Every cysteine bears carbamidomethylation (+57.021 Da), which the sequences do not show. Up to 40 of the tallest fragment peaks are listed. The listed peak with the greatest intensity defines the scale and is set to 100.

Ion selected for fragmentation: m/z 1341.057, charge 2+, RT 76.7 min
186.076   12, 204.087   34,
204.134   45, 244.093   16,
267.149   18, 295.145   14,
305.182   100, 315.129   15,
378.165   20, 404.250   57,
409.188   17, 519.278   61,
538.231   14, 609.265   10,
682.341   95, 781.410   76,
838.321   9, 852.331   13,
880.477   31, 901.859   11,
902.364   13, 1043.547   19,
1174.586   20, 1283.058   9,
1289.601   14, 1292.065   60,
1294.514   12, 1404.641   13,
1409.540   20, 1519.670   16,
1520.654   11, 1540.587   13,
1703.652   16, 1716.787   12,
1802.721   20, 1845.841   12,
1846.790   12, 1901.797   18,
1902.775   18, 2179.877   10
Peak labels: 204.134 [y2 +GK], 305.182 [y3 +T], 404.250 [y4 +V], 519.278 [y5 +D], 682.341 [y6 +Y], 781.410 [y7 +V], 880.477 [y8 +V], 1043.547 [y9 +Y], 1174.586 [y10 +M], 1289.601 [y11 +D], 1404.641 [y12 +D], 1519.670 [y13 +D], 295.145 [b2 +FF], 409.188 [b3 +N], 538.231 [b4 +E], 609.265 [b5 +A], 1716.787 [y15-H3PO4], 1845.841 [y16-H3PO4], 1294.514 [b11-H3PO4], 1409.540 [b12-H3PO4], 1540.587 [b13-H3PO4], 1703.652 [b14-H3PO4], 852.331 [b14-H3PO4^2+], 1802.721 [b15-H3PO4], 901.859 [b15-H3PO4^2+], 1901.797 [b16-H3PO4], 2179.877 [b18-H3PO4], 267.149 [a2], 1292.065 [precursor-H3PO4^2+], 244.093 [int(NE)], 315.129 [int(NEA)], 378.165 [int(VYD)], 902.364 [b15-H3PO4^2+ isotope]
Peptide candidates:
1. FFNEAEES(ph)KDDDMYVVYDVTGK | very likely, 95%
Chemical formula: C115H166N25O45PS; Bonds covered: 16 of 21; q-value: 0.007; Protein: Alpha-2-macroglobulin (DPMN_107739, A0A9D4K7I7); Protein's organism: Dreissena polymorpha; Measured neutral mass: 2680.099 Da

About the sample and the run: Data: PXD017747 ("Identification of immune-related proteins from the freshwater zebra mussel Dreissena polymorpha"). The sample originates from Dreissena polymorpha. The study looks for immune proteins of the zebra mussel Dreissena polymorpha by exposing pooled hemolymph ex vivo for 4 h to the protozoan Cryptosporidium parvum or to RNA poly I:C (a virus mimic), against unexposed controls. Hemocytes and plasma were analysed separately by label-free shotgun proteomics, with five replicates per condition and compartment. The protease here was trypsin. The instrument in this experiment was Q Exactive HF.